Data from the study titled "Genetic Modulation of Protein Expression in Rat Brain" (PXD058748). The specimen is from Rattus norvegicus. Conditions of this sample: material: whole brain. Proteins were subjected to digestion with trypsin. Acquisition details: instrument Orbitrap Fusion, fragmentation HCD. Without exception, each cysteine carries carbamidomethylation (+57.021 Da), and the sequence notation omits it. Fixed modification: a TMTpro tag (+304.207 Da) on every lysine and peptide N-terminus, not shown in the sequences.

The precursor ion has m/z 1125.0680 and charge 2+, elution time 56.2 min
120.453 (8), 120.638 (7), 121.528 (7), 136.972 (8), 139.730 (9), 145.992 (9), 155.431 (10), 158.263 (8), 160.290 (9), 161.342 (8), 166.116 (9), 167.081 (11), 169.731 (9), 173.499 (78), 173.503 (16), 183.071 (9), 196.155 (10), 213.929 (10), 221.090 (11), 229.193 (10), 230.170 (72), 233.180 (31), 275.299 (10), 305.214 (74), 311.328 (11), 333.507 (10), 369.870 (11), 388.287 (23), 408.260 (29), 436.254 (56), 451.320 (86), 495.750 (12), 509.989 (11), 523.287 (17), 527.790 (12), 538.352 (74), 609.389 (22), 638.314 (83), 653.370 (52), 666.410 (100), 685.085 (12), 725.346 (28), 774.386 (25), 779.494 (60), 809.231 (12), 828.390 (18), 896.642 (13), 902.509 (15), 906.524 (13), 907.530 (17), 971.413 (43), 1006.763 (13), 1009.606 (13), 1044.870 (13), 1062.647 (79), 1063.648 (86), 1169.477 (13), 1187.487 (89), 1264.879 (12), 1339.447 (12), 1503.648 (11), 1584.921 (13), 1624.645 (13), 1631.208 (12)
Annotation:
305.214 → cleaved tag
408.260 → a1
436.254 → b1
451.320 → y1
523.287 → b2
538.352 → y2
609.389 → y3
638.314 → b3
666.410 → y4
725.346 → b4
779.494 → y5
971.413 → b6
1062.647 → y8
1063.648 → y8+i
1169.477 → b8-H2O
1187.487 → b8
Putative peptide: MSDSMDTDPSVLGASK
How sure: high, 99%
Competing matches: none in contention
PTMs: only the fixed ones
Chemical formula: C81[13C]14H159N19[15N]4O34S2
Calculated mass: 2248.1212 Da
Precursor error: +0.1 ppm
Explained intensity: 56%
Bonds covered: 11 of 15
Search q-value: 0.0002
From protein: Ras-related protein Rab-3B (Rab3b, Q63941)
Taxon: Rattus norvegicus
Measured neutral mass: 2248.121 Da
Residues the ladder does not order: M5-D6, T7-D8, P9-V11